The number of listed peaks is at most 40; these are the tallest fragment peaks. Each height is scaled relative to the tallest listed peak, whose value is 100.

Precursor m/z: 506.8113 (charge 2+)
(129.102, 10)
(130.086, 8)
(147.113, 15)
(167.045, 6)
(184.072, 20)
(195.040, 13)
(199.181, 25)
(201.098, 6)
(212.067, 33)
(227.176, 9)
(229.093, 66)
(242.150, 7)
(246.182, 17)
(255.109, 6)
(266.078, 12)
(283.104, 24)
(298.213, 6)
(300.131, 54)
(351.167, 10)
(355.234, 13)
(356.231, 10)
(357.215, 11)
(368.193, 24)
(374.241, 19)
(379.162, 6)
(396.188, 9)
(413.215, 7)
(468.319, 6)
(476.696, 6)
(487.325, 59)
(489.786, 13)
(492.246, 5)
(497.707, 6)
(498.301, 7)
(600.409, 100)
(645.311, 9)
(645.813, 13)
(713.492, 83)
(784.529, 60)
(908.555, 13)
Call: NNALLLQVK [almost certain]
Modified residues: none
Precursor mass error: +0.4 ppm
Intensity explained: 80%
Bonds covered: 7 of 8
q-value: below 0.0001
Measured neutral mass: 1011.608 Da
Residues whose order the peaks leave open: none
Annotated peaks:
(129.102, 10) y1-18
(130.086, 8) y1-17
(147.113, 15) y1
(167.045, 6) none
(184.072, 20) none
(195.040, 13) none
(199.181, 25) LL-28 internal
(201.098, 6) a2
(212.067, 33) b2-17
(227.176, 9) LL internal
(229.093, 66) b2
(242.150, 7) LQ internal
(246.182, 17) y2
(255.109, 6) none
(266.078, 12) none
(283.104, 24) b3-17
(298.213, 6) ALL internal
(300.131, 54) b3
(351.167, 10) none
(355.234, 13) LLQ internal
(356.231, 10) y3-18
(357.215, 11) y3-17
(368.193, 24) none
(374.241, 19) y3
(379.162, 6) none
(396.188, 9) b4-17
(413.215, 7) b4
(468.319, 6) LLLQ internal
(476.696, 6) none
(487.325, 59) y4
(489.786, 13) none
(492.246, 5) none
(497.707, 6) none
(498.301, 7) parent-17(2+)
(600.409, 100) y5
(645.311, 9) none
(645.813, 13) none
(713.492, 83) y6
(784.529, 60) y7
(908.555, 13) none

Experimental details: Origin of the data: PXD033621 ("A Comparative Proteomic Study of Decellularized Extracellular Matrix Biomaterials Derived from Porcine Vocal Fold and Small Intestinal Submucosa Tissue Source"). Species: Sus scrofa. Sample conditions: material: vocal fold; treatment: decellularized. Enzymatic digestion was performed using trypsin. Acquisition instrument: Orbitrap Fusion.